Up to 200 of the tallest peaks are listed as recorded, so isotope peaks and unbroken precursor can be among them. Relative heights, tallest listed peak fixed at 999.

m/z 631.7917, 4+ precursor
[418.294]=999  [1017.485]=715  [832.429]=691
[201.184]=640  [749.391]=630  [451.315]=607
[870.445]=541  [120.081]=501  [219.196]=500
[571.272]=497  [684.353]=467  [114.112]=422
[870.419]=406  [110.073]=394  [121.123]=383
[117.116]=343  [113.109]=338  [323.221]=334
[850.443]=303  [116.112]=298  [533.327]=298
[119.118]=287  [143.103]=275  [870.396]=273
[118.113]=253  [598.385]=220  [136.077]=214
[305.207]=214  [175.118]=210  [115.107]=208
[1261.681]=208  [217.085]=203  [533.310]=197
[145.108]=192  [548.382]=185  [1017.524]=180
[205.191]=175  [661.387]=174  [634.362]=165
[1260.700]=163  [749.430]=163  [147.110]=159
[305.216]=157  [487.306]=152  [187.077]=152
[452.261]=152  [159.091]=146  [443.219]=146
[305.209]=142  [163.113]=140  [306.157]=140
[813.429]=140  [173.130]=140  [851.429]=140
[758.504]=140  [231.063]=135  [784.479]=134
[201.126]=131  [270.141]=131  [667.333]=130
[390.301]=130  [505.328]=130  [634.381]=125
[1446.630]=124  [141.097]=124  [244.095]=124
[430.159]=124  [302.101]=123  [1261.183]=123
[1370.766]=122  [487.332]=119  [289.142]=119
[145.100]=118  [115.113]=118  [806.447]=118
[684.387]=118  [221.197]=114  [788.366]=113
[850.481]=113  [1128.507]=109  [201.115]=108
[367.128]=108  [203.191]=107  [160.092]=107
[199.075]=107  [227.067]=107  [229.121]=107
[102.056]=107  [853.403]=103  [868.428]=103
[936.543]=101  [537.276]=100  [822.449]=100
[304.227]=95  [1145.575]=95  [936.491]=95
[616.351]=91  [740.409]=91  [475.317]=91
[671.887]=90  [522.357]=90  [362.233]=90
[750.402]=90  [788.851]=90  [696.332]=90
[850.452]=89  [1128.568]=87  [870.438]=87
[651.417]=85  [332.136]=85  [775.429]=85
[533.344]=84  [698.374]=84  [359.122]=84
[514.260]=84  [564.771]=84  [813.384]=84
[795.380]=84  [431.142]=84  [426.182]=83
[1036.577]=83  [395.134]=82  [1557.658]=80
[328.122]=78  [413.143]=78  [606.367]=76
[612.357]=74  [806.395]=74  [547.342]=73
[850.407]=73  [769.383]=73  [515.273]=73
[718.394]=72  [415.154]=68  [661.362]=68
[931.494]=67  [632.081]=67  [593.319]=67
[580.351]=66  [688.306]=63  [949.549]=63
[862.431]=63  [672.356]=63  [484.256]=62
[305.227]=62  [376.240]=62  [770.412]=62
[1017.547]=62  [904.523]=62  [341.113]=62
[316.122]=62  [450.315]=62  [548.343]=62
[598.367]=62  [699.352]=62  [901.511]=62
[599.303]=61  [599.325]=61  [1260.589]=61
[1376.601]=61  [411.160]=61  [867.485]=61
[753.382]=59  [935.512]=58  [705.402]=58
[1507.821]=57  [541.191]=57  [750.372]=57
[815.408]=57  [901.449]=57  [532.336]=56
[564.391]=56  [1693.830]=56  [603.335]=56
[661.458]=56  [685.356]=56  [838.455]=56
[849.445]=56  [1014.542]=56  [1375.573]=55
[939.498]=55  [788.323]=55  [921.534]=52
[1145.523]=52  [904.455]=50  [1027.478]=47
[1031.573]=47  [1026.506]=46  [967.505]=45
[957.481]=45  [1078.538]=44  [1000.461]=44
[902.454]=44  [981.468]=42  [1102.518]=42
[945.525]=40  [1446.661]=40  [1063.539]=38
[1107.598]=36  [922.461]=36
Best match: [+304.2054]-LSEDTVEADDQFGELGAHMR, 0.99
Theoretical neutral mass: 2523.1854 Da
Intensity explained: 35%
Bond coverage: 14 of 19
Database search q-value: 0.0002
Measured neutral mass: 2523.138 Da
Order not fixed by the main ion series: V6-E7, D9-Q11, G13-E14, G16-A17
Peak assignments:
* 418.294 = b1
* 1017.485 = y9
* 832.429 = b5-H2O
* 749.391 = b4
* 571.272 = y5
* 684.353 = y6
* 114.112 = reporter ion
* 870.419 = y8
* 110.073 = imm. H
* 121.123 = reporter ion
* 117.116 = reporter ion
* 113.109 = reporter ion
* 850.443 = b5
* 116.112 = reporter ion
* 119.118 = reporter ion
* 118.113 = reporter ion
* 175.118 = y1
* 115.107 = reporter ion
* 634.362 = b3
* 443.219 = y3
* 305.209 = intact tag
* 306.157 = y2
* 667.333 = y6-NH3
* 390.301 = a1
* 505.328 = b2
* 1446.630 = y13
* 115.113 = reporter ion
* 1128.507 = y10-NH3
* 822.449 = a5
* 616.351 = b3-H2O
* 795.380 = y7-H2O
* 1557.658 = y14-H2O
* 606.367 = a3
* 931.494 = b6-H2O
* 688.306 = y12^2
* 685.356 = y6 13C
* 1078.538 = b7
* 1000.461 = y9-NH3

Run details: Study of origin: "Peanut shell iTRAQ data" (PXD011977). Species: Arachis hypogaea. Experimental condition: run type: fraction series; material: shell; extract: high-pH reversed-phase peptide fraction; itraq channels: mixed treatment conditions. Digested with trypsin. Recorded on TripleTOF 5600.